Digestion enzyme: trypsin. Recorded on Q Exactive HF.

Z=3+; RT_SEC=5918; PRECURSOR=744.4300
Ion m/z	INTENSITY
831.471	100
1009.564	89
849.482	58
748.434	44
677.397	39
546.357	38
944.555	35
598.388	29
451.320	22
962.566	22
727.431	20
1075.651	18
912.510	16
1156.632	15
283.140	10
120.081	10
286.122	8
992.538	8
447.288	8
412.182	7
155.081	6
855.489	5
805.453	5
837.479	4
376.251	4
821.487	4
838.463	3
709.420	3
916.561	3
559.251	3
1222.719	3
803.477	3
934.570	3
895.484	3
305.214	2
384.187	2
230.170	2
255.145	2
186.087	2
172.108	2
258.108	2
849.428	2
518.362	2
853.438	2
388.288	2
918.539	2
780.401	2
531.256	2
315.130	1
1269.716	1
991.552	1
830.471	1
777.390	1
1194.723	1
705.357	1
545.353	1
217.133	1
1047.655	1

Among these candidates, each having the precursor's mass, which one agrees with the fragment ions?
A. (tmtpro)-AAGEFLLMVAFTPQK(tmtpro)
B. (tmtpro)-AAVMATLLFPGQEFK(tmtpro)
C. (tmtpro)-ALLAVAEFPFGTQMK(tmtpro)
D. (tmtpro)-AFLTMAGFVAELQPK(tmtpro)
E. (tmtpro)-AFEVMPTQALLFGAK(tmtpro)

(tmtpro)-AAVMATLLFPGQEFK(tmtpro), choice B.

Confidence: confident, 99%
Assignments: [(120.081, "immonium F"), (155.081, "int. PG"), (186.087, "int. GQ"), (258.108, "int. QE"), (283.140, "int. PGQ"), (305.214, "intact tag"), (315.130, "int. GQE"), (376.251, "b1"), (412.182, "int. PGQE"), (447.288, "b2"), (451.320, "y1"), (518.362, "a3"), (546.357, "b3"), (559.251, "int. PGQEF"), (598.388, "y2"), (677.397, "b4"), (709.420, "y3-H2O"), (727.431, "y3"), (748.434, "b5"), (821.487, "a6"), (831.471, "b6-H2O"), (837.479, "y4-H2O"), (838.463, "y4-NH3"), (849.482, "b6"), (855.489, "y4"), (895.484, "y5-NH3"), (912.510, "y5"), (934.570, "a7"), (944.555, "b7-H2O"), (962.566, "b7"), (991.552, "y6-H2O"), (992.538, "y6-NH3"), (1009.564, "y6"), (1047.655, "a8"), (1075.651, "b8"), (1156.632, "y7"), (1194.723, "a9"), (1222.719, "b9"), (1269.716, "y8")]